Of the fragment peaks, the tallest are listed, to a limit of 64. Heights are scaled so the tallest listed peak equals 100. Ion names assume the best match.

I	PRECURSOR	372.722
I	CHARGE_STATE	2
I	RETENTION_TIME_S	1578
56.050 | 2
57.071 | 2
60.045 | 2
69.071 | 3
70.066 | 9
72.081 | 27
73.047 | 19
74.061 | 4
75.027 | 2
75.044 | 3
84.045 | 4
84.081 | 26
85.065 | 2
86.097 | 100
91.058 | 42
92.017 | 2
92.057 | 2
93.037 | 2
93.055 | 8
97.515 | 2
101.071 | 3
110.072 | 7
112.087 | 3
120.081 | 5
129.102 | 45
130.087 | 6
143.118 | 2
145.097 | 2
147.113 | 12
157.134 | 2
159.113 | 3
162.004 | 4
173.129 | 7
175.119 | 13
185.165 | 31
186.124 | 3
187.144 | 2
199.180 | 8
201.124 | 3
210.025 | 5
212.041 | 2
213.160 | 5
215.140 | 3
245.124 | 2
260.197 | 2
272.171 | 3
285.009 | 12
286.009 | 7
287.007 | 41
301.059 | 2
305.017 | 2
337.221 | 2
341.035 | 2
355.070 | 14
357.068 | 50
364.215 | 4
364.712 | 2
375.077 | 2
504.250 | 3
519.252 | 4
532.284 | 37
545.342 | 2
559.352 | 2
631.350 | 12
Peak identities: 175.119 y1, 532.284 y5, 631.350 y6, 213.160 b2, 245.124 y2-17, 185.165 a2, 364.215 precursor-17^2, 60.045 S immonium, 72.081 V immonium, 86.097 L/I immonium, 112.087 R-17 immonium
Rank 1: IVGNVSR - favoured

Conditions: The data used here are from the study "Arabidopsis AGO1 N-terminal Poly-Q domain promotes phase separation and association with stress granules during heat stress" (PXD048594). The analysed material came from Arabidopsis thaliana. Conditions of this sample: material: seedlings, GFP immunoprecipitate. The protease here was trypsin. The measurements were made on Q Exactive Plus.